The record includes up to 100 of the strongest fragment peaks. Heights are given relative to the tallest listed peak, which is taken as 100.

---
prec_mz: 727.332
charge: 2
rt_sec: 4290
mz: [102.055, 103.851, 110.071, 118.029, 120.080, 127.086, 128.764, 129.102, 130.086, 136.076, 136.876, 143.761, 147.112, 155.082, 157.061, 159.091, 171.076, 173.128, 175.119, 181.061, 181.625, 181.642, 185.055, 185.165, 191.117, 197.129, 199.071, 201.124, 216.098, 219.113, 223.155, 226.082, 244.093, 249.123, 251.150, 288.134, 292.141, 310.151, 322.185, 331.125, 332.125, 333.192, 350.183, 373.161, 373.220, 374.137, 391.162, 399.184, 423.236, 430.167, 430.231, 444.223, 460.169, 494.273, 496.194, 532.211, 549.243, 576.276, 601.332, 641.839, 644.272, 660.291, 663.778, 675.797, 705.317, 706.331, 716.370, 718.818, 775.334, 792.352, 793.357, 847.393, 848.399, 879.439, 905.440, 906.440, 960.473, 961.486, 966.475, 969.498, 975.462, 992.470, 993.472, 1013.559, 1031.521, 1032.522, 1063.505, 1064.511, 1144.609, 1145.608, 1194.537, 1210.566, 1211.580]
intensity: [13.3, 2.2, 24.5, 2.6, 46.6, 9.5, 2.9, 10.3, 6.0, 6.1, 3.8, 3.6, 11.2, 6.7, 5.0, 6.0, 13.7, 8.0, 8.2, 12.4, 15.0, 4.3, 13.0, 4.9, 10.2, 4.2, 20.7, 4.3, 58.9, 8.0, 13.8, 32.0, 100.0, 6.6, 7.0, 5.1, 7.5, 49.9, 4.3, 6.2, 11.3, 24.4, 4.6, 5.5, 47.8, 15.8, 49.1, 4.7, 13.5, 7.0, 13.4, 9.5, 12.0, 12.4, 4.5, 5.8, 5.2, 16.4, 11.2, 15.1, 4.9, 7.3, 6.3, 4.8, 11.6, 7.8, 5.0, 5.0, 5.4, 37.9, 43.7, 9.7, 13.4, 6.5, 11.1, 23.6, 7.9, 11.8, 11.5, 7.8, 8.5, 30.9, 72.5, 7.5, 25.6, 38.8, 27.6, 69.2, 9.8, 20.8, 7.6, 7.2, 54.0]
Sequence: NEFASLSENEWK (prob. 0.99)
Mods: none
Molecular formula: C64H92N16O23
Backbone bonds with an ion: 9 of 11
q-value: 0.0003
Identified fragments: imm(E) (102.06), imm(F) (120.08), y1-18 (129.10), y1-17 (130.09), y1 (147.11), imm(W) (159.09), a2 (216.10), b2-18 (226.08), b2 (244.09), internal-SEN (331.13), y2 (333.19), b3-17 (374.14), b3 (391.16), y3-18 (444.22), internal-SENE (460.17), b5-17 (532.21), y4 (576.28), y5 (705.32), precursor-17^2 (718.82), y6-17 (775.33), y6 (792.35), y7 (905.44), y8 (992.47), y9 (1063.51), y10 (1210.57)

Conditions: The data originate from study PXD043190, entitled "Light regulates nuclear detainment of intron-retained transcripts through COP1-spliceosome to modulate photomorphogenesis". Organism(s): Arabidopsis thaliana. Immunoprecipitation of tagged DCS proteins, on-bead Lys-C/trypsin digestion, StageTip cleanup; Easy-nLC 1200 with a 35 cm C18 column, 75 min gradient; Orbitrap Eclipse DDA with HCD fragmentation and ion-trap MS2. The sample: genotype: DCS3 overexpression (HA tag); treatment: immunoprecipitation bait DCS3 (HA tag). enzyme=trypsin. Fragmentation was carried out by HCD.